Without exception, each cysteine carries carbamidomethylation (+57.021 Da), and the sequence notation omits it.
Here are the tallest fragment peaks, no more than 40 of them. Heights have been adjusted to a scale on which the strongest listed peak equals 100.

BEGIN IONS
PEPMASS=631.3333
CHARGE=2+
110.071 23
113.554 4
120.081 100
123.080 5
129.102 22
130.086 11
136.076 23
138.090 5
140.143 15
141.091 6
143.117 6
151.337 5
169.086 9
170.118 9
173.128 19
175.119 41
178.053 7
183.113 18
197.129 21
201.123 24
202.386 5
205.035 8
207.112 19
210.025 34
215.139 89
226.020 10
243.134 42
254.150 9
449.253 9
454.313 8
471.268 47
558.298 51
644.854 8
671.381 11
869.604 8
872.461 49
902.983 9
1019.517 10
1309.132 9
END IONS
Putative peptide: EIFSNLSPAQR
Confidence in the match: confident
Modifications: none
Mass error: +4.6 ppm
Backbone bonds with an ion: 6 of 10
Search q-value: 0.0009
Protein match: Acetyl-coenzyme A carboxylase carboxyl transferase subunit alpha (accA, Q54766)
Precursor neutral mass: 1260.652 Da
Order not fixed by the main ion series: E1-I2, S4-N5, P8-Q10
Assignments:
mz,ion
120.08,immonium F
173.13,int. LS-CO
175.12,y1
183.11,int. LS-H2O
201.12,int. LS
215.14,a2
243.13,b2
471.27,y4
558.30,y5
671.38,y6
872.46,y8
1019.52,y9

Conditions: The sample originates from Synechococcus elongatus PCC 7942 = FACHB-805. Protein cleavage by trypsin. MS instrument: Q Exactive. Where isotope peaks gave a fragment's charge, it was converted to its singly charged m/z.